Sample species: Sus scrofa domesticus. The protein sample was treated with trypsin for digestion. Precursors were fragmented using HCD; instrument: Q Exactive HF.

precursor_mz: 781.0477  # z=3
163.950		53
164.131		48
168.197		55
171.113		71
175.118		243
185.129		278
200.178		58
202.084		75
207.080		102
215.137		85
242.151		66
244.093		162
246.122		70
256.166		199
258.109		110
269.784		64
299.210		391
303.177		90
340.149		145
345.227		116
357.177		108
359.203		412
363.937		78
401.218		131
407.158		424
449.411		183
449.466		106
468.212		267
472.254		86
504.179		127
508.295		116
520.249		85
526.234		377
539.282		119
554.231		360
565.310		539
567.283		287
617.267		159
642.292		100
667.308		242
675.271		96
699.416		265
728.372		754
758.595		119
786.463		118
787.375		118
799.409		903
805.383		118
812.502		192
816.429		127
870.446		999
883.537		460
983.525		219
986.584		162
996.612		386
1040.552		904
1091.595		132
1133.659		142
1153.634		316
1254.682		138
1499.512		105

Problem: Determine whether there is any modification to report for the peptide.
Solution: Yes. Reportable: trioxidation on C4 and oxidation on M9.

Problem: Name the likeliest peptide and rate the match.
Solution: LAAC(triox)FLDSM(ox)ATLGLAAYGYGIR, 90%

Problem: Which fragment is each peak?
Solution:
870.446	y8
1040.552	y10
799.409	y7
728.372	y6
565.310	y5
407.158	b4
526.234	a5
554.231	b5
1153.634	y11
185.129	b2
175.118	y1
667.308	b6
983.525	y9
256.166	b3
1254.682	y12
345.227	y3
215.137	int. TL
171.113	int. LG
242.151	int. GLA